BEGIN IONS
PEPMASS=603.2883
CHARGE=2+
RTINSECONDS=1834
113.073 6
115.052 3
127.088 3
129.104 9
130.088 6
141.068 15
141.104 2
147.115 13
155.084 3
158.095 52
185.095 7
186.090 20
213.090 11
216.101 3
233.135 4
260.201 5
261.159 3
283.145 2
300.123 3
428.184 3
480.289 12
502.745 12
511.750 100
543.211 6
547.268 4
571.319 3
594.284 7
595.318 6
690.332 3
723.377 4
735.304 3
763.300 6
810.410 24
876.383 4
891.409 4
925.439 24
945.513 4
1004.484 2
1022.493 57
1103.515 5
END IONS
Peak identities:
129.104: y1-H2O
130.088: y1-NH3
147.115: y1
216.101: b2
261.159: y2
594.284: parent-H2O^2
690.332: y5
891.409: y7
Suggested sequence: QSVSNWENNK, probability 90%
Modifications: none; Formula: C50H76N16O19; Precursor error: +12.3 ppm; Bond coverage: 5 of 9; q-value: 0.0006; Species: Brochothrix thermosphacta; Measured neutral mass: 1204.562 Da; Order not fixed by the main ion series: Q1-S2, S4-N5, W6-N8

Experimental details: Recorded for this sample: material: bacterial cells; medium: meat simulation medium; time: exponential growth phase. The digestion used trypsin. The instrument was Q Exactive HF-X, and the fragmentation method was HCD.